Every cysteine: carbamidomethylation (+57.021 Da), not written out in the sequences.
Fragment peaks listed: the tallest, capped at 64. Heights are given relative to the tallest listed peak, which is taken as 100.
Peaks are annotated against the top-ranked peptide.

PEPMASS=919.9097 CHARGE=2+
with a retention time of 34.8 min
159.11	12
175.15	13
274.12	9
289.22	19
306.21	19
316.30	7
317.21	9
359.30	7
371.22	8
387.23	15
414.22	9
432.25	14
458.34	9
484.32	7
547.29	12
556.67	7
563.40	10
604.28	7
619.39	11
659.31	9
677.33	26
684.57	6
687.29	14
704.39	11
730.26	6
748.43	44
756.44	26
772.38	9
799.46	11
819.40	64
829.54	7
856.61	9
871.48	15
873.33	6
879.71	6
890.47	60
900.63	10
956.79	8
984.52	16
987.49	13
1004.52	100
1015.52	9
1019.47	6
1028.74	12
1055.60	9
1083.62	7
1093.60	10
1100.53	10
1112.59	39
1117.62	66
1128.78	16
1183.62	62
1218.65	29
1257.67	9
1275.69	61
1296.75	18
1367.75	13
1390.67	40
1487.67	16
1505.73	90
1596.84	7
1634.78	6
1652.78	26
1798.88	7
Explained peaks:
- y1 +R, 175.15
- y4 +CID, 563.40
- y5 +N, 677.33
- y6 +A, 748.43
- y7 +A, 819.40
- y8 +A, 890.47
- y9 +N, 1004.52
- y10 +L, 1117.62
- y11 +T, 1218.65
- y12 +G, 1275.69
- y13 +D, 1390.67
- y14 +D, 1505.73
- y15 +F, 1652.78
- y5-H2O, 659.31
- y6-H2O, 730.26
- y8-NH3, 873.33
- y9-NH3, 987.49
- y10-NH3, 1100.53
- y12-H2O, 1257.67
- y14-H2O, 1487.67
- y15-H2O, 1634.78
- b2-H2O, 316.30
- b2-NH3, 317.21
- b3-NH3, 432.25
- b5-NH3, 604.28
- b6-H2O, 704.39
- a2, 306.21
Top candidate: WFDDGTLNAAANCIDR (high)
Mods: only the fixed ones | Intensity explained: 62% | Order not shown by the fragments: C13-D15

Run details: The study cultivates the Antarctic nanohaloarchaeon Candidatus Nanohaloarchaeum antarcticus and shows it depends on the haloarchaeal host Halorubrum lacusprofundi. Proteomics of an enrichment co-culture rich in the nanohaloarchaeon assessed its metabolic pathways and the very large SPEARE protein. Protein from one culture was separated by gel electrophoresis into molecular-weight slices, and each slice was analysed. Experimental condition: run type: fraction series; organism: Candidatus Nanohaloarchaeum antarcticus with Halorubrum lacusprofundi (enrichment co-culture); material: cells (whole cell protein extract); extract: SDS-PAGE gel slice, in-gel trypsin digest; fraction: gel slice 95-175 kDa. The proteins underwent trypsin digestion. Measurements were performed with Orbitrap Fusion Lumos as the instrument. The fragment scans are low resolution (about ±0.5 m/z).